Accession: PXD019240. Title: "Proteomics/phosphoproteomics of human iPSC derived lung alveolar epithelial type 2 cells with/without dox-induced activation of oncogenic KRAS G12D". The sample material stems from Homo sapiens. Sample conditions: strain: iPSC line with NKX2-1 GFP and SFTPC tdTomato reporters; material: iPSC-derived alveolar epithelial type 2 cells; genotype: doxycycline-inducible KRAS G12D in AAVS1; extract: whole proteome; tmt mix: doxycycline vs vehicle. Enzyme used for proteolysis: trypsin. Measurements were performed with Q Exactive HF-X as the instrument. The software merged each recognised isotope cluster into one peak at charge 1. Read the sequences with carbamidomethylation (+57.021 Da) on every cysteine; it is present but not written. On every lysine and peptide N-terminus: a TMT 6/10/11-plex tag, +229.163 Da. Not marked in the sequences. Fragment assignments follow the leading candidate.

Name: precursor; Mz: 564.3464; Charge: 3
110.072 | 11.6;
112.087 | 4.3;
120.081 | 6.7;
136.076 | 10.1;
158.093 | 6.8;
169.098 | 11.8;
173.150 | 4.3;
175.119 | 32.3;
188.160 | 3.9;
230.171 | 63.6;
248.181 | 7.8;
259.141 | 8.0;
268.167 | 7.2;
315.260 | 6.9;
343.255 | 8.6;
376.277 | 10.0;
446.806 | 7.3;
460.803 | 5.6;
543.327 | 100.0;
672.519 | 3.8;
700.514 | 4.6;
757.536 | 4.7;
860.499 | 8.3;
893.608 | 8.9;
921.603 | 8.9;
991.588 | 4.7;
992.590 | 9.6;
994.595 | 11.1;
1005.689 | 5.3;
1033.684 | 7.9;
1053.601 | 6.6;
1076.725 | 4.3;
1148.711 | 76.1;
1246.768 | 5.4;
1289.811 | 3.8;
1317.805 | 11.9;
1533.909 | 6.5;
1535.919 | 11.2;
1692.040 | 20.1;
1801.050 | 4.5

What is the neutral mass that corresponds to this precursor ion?
1690.017 Da = 3 × (m/z − 1.00728).

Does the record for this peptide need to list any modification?
No reportable modification.

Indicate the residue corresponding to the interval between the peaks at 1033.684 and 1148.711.
The separation is 115.027, consistent with aspartate (D) at residue mass 115.027.

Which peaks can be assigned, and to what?
112.09: Imm-R-17, 136.08: Imm-Y, 158.09: y1-17, 169.10: int(PA), 175.12: y1, 230.17: cleaved tag, 259.14: y2-17, 268.17: int(PAV), 315.26: a1, 343.26: b1, 460.80: b4^2+, 543.33: y5, 672.52: a2, 700.51: b2, 757.54: b3, 1005.69: a5, 1033.68: b5, 1148.71: b6

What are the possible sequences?
* LKGYLDPAVTR | near certain